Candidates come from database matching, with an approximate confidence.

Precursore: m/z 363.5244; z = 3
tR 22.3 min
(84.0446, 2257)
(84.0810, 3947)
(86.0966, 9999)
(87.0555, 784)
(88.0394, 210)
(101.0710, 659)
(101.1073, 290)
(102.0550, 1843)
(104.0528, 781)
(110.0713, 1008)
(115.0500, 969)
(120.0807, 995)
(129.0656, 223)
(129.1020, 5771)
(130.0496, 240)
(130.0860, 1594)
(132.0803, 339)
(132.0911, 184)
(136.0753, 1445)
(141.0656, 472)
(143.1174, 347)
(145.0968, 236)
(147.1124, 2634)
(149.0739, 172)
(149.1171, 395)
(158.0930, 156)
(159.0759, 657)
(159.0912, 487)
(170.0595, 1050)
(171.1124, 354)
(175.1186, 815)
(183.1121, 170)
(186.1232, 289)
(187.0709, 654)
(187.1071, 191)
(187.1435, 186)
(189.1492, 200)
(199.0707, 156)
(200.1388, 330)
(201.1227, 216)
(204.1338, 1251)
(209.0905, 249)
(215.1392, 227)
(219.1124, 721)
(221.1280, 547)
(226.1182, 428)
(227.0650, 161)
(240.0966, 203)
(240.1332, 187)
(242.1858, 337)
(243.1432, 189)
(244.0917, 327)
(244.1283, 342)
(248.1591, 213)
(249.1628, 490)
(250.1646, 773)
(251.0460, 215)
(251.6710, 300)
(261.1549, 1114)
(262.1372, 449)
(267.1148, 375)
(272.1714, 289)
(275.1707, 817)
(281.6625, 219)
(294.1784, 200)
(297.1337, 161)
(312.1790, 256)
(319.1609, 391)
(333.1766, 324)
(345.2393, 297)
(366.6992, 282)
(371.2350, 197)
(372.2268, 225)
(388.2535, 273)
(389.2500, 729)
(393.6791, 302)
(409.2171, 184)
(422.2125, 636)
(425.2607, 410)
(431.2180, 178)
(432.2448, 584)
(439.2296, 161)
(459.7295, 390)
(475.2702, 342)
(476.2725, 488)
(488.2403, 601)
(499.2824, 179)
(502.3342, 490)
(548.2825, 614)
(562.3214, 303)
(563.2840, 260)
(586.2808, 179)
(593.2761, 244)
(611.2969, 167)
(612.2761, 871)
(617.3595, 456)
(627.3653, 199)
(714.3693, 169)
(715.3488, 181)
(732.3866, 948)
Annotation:
* 147.1124 = y1 +K
* 261.1549 = y2 +N
* 389.2500 = y3 +K
* 502.3342 = y4 +L
* 251.6710 = y4^2
* 617.3595 = y5 +D
* 732.3866 = y6 +D
* 366.6992 = y6^2
* 431.2180 = y7^2 +E
* 459.7295 = y8^2 +G
* 488.2403 = y9^2 +G
* 171.1124 = b2 +LG
* 129.1020 = y1-H2O
* 130.0860 = y1-NH3
* 243.1432 = y2-H2O
* 244.1283 = y2-NH3
* 372.2268 = y3-NH3
* 422.2125 = y7-H2O^2
* 143.1174 = a2
* 200.1388 = a3
* 244.0917 = int(GGE)
* 84.0446 = imm(E-H2O)
* 84.0810 = imm(K-NH3)
* 86.0966 = imm(L/I)
* 87.0555 = imm(N)
* 88.0394 = imm(D)
* 101.1073 = imm(K)
* 102.0550 = imm(E)
Peptide: LGGEDDLKNK
Conf.: confident, 99%
Molecular formula: C45H77N13O18
Error: +0.4 ppm
Bonds covered: 9 of 9
Residues the ladder does not order: none

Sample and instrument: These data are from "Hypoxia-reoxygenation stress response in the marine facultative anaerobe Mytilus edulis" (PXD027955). organism=Mytilus edulis. Experimental condition: material: digestive gland mitochondria; extract: phosphoprotein enrichment; treatment: hypoxia-reoxygenation (10 min anoxia, 15 min reoxygenation). The enzyme used for digestion was trypsin. Acquisition instrument: Q Exactive.